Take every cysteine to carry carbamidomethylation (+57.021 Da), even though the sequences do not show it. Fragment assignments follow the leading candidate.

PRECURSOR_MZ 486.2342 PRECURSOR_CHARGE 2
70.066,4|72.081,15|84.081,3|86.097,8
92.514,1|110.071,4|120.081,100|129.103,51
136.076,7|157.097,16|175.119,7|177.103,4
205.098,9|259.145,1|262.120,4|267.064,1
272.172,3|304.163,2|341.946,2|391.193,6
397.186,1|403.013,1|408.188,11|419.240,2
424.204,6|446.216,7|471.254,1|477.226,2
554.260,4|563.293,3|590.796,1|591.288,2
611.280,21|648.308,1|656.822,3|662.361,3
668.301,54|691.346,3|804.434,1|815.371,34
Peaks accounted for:
- 175.119: y1
- 391.193: y3
- 554.260: y4
- 611.280: y5
- 815.371: y7
- 408.188: y7²⁺
- 157.097: b2
- 304.163: b3
- 668.301: b7
- 129.103: a2
- 477.226: p-H2O²⁺
- 177.103: int. FG-CO
- 205.098: int. FG
- 262.120: int. FGG
- 72.081: immonium V
- 120.081: immonium F
- 136.076: immonium Y
Proposed peptides:
#1 GVFGGYSER (99%)
Formula: C43H62N12O14 | Calculated mass: 970.4508 Da | Error: +3.1 ppm | Explained intensity: 85% | Peptide ends: one end was not made by the enzyme | Order taken from the database: G1-V2

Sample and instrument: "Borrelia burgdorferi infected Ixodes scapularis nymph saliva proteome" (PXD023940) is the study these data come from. The sample: organism: Ixodes scapularis; material: saliva. Peptides were produced with trypsin as the protease. Run on Q Exactive.